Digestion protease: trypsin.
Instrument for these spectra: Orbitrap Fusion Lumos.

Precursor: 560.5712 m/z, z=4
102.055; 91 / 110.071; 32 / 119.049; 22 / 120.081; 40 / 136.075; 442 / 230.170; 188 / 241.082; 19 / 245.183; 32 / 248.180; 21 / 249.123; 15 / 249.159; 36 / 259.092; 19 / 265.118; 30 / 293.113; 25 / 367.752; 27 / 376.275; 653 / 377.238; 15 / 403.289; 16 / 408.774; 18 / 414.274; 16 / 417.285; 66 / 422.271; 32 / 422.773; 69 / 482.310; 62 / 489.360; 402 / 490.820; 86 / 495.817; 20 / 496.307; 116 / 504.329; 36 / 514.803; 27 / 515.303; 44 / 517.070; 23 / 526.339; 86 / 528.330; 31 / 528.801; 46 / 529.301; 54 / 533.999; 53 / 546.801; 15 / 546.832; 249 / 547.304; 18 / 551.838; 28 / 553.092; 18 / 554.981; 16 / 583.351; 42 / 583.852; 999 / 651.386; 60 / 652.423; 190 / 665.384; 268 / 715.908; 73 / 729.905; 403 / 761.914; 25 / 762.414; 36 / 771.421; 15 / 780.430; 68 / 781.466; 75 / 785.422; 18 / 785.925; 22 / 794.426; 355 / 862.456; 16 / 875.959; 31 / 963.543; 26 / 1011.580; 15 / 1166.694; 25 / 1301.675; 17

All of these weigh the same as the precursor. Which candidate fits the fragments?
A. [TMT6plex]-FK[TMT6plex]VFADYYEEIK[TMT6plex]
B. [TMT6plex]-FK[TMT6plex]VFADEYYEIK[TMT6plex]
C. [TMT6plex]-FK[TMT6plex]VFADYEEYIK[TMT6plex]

Candidate C. Matched b and y ion counts: 12 for A, 13 for B and 16 for C.

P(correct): 99%
Assigned peaks: 102.06 (Imm-E); 120.08 (Imm-F); 136.08 (Imm-Y); 230.17 (cleaved tag); 241.08 (internal EE-H2O); 245.18 (y2++); 259.09 (internal EE); 265.12 (internal YE-CO); 293.11 (internal YE); 367.75 (b2++); 376.28 (y1+); 377.24 (b1+); 408.77 (b3-NH3++); 417.29 (b3++); 482.31 (b4-NH3++); 489.36 (y2+); 490.82 (b4++); 526.34 (b5++); 583.85 (b6++); 652.42 (y3+); 665.38 (b7++); 729.91 (b8++); 781.47 (y4+); 785.42 (b9-H2O++); 785.93 (b9-H2O++ isotope); 794.43 (b9++); 875.96 (b10++); 1166.69 (b6+)